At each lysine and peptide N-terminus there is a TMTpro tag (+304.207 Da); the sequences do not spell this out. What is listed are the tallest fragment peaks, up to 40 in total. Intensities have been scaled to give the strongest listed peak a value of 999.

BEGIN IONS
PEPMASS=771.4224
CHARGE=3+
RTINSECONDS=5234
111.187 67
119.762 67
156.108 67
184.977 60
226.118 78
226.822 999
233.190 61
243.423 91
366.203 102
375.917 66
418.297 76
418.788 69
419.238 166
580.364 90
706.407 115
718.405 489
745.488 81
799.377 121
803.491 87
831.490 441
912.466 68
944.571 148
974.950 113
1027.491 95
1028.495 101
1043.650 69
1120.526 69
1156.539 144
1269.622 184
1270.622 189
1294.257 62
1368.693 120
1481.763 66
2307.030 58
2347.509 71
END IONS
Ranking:
- IENGILVLEDINEHPFR, probability 99%
Theoretical neutral mass: 2311.2497 Da; Residues the ladder does not order: E2-G4, N12-H14, P15-R17
Annotation: 418.30 -> b1 | 419.24 -> y3 | 718.41 -> b4 | 799.38 -> y6 | 803.49 -> a5 | 831.49 -> b5 | 912.47 -> y7 | 944.57 -> b6 | 1027.49 -> y8 | 1028.50 -> y8 13C | 1043.65 -> b7 | 1156.54 -> y9 | 1269.62 -> y10 | 1270.62 -> y10 13C | 1368.69 -> y11 | 1481.76 -> y12

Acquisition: Protein cleavage by trypsin. Instrument for these spectra: Orbitrap Fusion Lumos.